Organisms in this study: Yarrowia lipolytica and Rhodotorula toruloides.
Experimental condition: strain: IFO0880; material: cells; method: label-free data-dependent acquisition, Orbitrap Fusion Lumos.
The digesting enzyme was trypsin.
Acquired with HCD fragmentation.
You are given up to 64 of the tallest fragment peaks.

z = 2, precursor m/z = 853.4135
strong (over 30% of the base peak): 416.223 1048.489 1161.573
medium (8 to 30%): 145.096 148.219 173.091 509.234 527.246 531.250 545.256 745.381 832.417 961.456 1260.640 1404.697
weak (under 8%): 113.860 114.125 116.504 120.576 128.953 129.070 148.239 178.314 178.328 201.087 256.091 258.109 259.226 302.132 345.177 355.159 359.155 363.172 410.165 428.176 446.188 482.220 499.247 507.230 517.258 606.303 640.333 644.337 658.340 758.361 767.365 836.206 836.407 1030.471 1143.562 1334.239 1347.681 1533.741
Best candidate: TAEGSVISESTIDGPSR
ID confidence: 99%
PTMs: none
Monoisotopic mass: 1704.8166 Da
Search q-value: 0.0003
Observed mass: 1704.812 Da
Ions assigned:
145.096,a2+
173.091,b2+
201.087,AE internal
258.109,AEG internal
302.132,b3+
359.155,b4+
416.223,y4+
428.176,b5-H2O+
446.188,b5+
517.258,a6+
527.246,b6-H2O+
531.250,y5+
545.256,b6+
640.333,b7-H2O+
644.337,y6+
658.340,b7+
745.381,b8+
758.361,y15-H2O++
767.365,y15++
832.417,y8+
961.456,b10+
1030.471,y10-H2O+
1048.489,y10+
1143.562,y11-H2O+
1161.573,y11+
1260.640,y12+
1347.681,y13+
1404.697,y14+
1533.741,y15+